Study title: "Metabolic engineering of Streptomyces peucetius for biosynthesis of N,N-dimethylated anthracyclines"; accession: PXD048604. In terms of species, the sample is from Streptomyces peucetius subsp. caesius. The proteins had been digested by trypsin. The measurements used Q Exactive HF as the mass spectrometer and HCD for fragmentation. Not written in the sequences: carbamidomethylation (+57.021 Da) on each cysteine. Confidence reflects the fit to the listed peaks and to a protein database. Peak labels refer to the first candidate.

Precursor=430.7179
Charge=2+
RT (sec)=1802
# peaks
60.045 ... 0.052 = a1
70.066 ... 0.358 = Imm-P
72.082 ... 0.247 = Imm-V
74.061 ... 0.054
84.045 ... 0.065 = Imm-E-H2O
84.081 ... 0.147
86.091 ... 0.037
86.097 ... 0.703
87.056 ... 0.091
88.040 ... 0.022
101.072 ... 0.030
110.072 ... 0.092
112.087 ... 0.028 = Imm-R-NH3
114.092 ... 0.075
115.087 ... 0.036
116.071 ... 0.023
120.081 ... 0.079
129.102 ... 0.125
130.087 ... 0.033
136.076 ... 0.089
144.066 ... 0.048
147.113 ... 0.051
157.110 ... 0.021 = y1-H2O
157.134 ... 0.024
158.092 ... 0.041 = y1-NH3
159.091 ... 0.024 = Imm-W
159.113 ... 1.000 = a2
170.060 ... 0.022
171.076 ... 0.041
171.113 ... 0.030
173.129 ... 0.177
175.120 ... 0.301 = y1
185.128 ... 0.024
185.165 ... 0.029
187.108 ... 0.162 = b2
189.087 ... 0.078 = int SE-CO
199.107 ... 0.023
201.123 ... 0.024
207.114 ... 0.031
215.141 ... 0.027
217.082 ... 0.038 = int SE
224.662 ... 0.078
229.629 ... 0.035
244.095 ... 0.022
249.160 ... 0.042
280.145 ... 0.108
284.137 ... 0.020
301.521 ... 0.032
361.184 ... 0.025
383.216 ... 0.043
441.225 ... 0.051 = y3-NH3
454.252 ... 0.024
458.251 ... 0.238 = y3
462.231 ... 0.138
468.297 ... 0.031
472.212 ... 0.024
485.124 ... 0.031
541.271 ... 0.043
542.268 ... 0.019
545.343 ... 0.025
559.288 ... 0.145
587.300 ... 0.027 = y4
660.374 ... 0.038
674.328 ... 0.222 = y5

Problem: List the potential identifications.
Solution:
#1 SVSEPWR, probability 0.90

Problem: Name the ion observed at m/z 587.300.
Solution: The signal at m/z 587.300 corresponds to y4, namely the last 4 residues (EPWR), charge 1+.

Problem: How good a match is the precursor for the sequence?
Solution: The expected m/z is 430.7167, making the error +2.8 ppm.